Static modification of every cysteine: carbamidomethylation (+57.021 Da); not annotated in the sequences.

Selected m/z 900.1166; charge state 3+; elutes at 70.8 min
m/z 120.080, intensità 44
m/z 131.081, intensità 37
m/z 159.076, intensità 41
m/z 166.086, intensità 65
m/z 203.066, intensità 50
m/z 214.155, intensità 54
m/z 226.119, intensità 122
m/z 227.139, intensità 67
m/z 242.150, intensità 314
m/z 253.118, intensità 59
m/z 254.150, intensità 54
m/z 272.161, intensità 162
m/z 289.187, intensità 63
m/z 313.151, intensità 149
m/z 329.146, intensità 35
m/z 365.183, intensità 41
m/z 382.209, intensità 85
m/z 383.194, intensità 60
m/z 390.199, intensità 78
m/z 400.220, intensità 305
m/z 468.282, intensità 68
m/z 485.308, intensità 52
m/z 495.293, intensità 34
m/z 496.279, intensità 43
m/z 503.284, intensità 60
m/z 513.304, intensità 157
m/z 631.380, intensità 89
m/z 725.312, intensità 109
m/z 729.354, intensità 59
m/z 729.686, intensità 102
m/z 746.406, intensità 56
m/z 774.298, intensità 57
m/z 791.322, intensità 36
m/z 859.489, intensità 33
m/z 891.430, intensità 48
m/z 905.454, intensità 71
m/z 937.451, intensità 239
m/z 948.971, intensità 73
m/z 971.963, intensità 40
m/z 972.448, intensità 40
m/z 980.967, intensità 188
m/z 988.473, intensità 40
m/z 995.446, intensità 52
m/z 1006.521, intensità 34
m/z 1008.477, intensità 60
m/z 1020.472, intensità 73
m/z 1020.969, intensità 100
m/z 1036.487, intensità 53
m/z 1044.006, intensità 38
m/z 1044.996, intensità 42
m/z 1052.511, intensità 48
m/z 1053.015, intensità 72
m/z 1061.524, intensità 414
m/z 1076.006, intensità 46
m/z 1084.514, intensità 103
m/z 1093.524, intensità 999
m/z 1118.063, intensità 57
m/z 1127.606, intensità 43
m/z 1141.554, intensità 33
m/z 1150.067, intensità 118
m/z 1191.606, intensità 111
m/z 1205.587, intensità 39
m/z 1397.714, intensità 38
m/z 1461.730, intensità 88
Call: SAIQLPQSPAEDGNVGQM[Oxidation]IDKIQDK (99%)
PTMs: oxidation on M18 | Bond coverage: 15 of 24 | Protein's organism: Pisum sativum
Fragment annotation:
y3: 390.199
y4: 503.284
y5: 631.380
y6: 746.406
y7: 859.489
y8: 1006.521
y10: 1191.606
y13: 1461.730
y17^2+: 937.451
y18^2+: 980.967
y19^2+: 1044.996
y20^2+: 1093.524
y21^2+: 1150.067
b2: 159.076
b3: 272.161
b4: 400.220
b5: 513.304
y10-64: 1127.606
y17-64^2+: 905.454
y18-64^2+: 948.971
y18-18^2+: 971.963
y18-17^2+: 972.448
y19-17^2+: 1036.487
y20-64^2+: 1061.524
y20-18^2+: 1084.514
y21-64^2+: 1118.063
y21-17^2+: 1141.554
y22-17^2+: 1205.587
b3-18: 254.150
b4-18: 382.209
b4-17: 383.194
b5-18: 495.293
b5-17: 496.279
a2: 131.081
a5: 485.308
int. IQ-28: 214.155
int. PQ: 226.119
int. IQ: 242.150
int. PQS: 313.151

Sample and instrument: The sample comes from Lathyrus oleraceus. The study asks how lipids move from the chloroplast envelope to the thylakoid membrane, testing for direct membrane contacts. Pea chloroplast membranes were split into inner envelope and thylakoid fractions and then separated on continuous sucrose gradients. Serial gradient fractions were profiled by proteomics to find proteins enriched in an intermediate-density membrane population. Conditions of this sample: material: chloroplast membrane fraction; extract: sucrose gradient membrane fraction, in-gel tryptic digest. Digestion of the proteins employed trypsin. MS instrument: Orbitrap Eclipse.